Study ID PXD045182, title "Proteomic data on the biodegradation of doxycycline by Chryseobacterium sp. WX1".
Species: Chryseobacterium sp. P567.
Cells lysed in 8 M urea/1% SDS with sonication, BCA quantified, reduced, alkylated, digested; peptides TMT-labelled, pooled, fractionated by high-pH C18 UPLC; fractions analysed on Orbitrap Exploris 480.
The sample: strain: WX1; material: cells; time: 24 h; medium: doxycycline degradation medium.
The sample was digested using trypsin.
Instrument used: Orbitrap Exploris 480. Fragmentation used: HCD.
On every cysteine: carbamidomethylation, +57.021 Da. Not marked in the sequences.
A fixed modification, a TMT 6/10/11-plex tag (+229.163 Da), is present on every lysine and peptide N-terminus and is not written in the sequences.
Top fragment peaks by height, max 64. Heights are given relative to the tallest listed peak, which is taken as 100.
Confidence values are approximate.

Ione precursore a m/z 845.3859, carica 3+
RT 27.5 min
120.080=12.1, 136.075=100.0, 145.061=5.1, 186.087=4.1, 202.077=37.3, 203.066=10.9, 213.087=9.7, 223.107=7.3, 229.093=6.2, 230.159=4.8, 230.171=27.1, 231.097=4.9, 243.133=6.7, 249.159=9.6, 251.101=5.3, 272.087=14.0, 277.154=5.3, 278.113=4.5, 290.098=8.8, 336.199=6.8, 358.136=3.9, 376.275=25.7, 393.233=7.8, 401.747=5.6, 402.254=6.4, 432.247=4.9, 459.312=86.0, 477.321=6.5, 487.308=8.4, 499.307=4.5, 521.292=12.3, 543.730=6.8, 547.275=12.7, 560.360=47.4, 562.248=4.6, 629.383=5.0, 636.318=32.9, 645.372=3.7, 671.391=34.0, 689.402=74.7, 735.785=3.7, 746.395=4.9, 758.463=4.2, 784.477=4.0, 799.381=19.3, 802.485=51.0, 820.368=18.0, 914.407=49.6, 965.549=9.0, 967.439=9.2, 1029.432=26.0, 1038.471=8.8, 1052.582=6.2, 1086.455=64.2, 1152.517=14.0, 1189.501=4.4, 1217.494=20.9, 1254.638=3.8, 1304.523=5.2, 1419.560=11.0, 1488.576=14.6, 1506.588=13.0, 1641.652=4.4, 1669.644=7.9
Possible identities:
#1 YQDYDNGMSDSYIEM[Oxidation]TK (prob. 65%)
#2 YQDYDNGM[Oxidation]SDSYIEMTK (prob. 25%)
Fragment assignments, assuming the first:
m/z 136.075: imm(Y)
m/z 230.159: y2-H2O 2+
m/z 230.171: intact tag
m/z 272.087: internal-SDS-H2O
m/z 290.098: internal-SDS
m/z 376.275: y1
m/z 393.233: b1
m/z 459.312: y2-H2O
m/z 477.321: y2
m/z 521.292: b2
m/z 560.360: y3-CH4SO
m/z 636.318: b3
m/z 689.402: y4-CH4SO
m/z 799.381: b4
m/z 802.485: y5-CH4SO
m/z 914.407: b5
m/z 965.549: y6-CH4SO
m/z 1052.582: y7-CH4SO
m/z 1254.638: y9-CH4SO
m/z 1488.576: b11-NH3